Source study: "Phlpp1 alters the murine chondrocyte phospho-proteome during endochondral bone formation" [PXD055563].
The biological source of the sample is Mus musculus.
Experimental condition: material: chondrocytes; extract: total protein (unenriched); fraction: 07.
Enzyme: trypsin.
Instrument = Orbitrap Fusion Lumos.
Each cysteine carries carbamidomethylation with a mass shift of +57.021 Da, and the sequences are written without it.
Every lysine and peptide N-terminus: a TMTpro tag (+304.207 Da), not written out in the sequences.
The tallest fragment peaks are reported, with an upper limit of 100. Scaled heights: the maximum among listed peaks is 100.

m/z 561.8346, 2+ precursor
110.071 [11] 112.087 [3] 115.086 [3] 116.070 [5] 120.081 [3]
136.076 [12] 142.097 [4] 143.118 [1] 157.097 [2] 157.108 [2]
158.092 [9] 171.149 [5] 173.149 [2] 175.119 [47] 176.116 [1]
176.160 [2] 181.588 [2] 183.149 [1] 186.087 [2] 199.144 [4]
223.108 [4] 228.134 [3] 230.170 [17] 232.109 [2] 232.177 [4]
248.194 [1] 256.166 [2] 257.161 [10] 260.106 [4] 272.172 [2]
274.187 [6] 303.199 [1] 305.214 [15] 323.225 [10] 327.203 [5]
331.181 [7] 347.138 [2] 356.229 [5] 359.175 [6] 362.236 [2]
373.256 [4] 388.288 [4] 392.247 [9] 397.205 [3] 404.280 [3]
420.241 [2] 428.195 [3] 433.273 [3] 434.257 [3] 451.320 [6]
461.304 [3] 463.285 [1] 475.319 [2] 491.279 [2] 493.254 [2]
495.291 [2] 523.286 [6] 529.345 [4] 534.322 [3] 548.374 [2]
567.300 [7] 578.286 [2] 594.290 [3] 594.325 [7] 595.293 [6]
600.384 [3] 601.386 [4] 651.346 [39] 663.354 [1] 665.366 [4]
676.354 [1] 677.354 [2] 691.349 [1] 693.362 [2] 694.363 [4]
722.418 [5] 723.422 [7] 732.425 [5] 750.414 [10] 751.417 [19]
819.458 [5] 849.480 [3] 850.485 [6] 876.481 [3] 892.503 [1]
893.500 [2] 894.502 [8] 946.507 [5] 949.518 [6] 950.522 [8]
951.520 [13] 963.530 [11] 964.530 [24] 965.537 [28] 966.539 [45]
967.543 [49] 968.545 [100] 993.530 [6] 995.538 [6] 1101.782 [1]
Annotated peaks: y1 175.119 | y2 274.187 | y5 529.345 | y6 600.384 | b2 523.286 | b3 594.325 | b4 665.366 | b6 849.480 | y1-H2O 157.108 | y1-NH3 158.092 | y2-NH3 257.161 | a2 495.291 | immonium R-NH3 112.087 | cleaved tag 305.214
Likeliest peptide: M[Oxidation]AAALAVR
Chance of being right: 90%
PTMs: oxidation on M1; Mass error: -0.5 ppm; Matched intensity: 16%; Backbone bonds with an ion: 5 of 7; Protein: Proteasome subunit beta type-6 (Psmb6, Q60692); Residues: 1-8; Species: Mus musculus; Neutral mass: 1121.655 Da; Residues whose order the peaks leave open: M1-A2, L5-A6